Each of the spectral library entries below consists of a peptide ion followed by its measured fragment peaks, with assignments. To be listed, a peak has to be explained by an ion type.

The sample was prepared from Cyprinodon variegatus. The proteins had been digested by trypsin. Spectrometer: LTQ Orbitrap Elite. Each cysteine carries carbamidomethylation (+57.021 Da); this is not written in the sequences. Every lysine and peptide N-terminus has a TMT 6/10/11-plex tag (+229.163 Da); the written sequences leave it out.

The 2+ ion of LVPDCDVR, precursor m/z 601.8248
133.043	47	imm C(cam)
158.092	102	y1-17
175.119	387	y1
230.170	762	tag ion
257.161	108	y2-17
274.188	999	y2
315.259	267	a1
343.255	517	b1
372.187	28	y3-17
373.118	58	internal PDC
391.092	45	internal DCD
414.328	92	a2
442.323	345	b2
488.145	212	internal PDCD
532.217	28	y4-17
549.245	201	y4
587.213	80	internal PDCDV
654.402	167	b4
664.268	26	y5
744.297	52	y6-17
761.324	208	y6
860.393	88	y7
929.458	108	b6
1202.636	134	p
Probability correct: 0.99

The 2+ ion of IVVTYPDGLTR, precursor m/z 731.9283
136.076	100	imm Y
158.093	55	y1-17
175.119	260	y1
230.170	999	tag ion
259.140	127	y2-17
270.108	156	internal PDG
300.192	31	internal VVT
315.259	301	a1
343.254	397	b1
383.193	64	internal PDGL
414.328	46	a2
429.245	27	y4-17
442.323	237	b2
446.272	633	y4
513.396	37	a3
541.391	202	b3
624.428	57	b4-18
641.325	115	y6-17
642.438	179	b4
658.354	102	y6
777.506	27	a5
787.490	50	b5-18
804.385	39	y7-17
805.502	89	b5
821.416	33	y7
922.461	95	y8
1017.576	43	b7
1021.530	100	y9
1120.599	154	y10
1462.856	81	p
Probability correct: 0.99

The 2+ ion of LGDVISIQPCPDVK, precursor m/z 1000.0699
230.170	885	tag ion
315.260	136	a1
343.254	190	b1
376.276	320	y1
400.275	59	b2
475.344	386	y2
515.303	999	b3
586.377	115	a4
614.371	452	b4
687.422	393	y4
699.460	82	a5
727.454	364	b5
786.491	72	a6
796.477	151	b6-18
814.487	402	b6
944.506	264	y6
Probability correct: 0.99

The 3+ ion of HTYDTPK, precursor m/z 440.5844
110.071	45	imm H
136.076	667	imm Y
230.170	622	tag ion
279.097	32	internal YD
339.234	309	a1
367.229	743	b1
376.276	571	y1
450.266	221	b2-18
468.276	478	b2
473.329	999	y2
574.376	61	y3
603.343	199	a3
613.330	22	b3-18
631.340	35	b3
689.403	51	y4
728.354	44	b4-18
746.368	322	b4
Probability correct: 0.99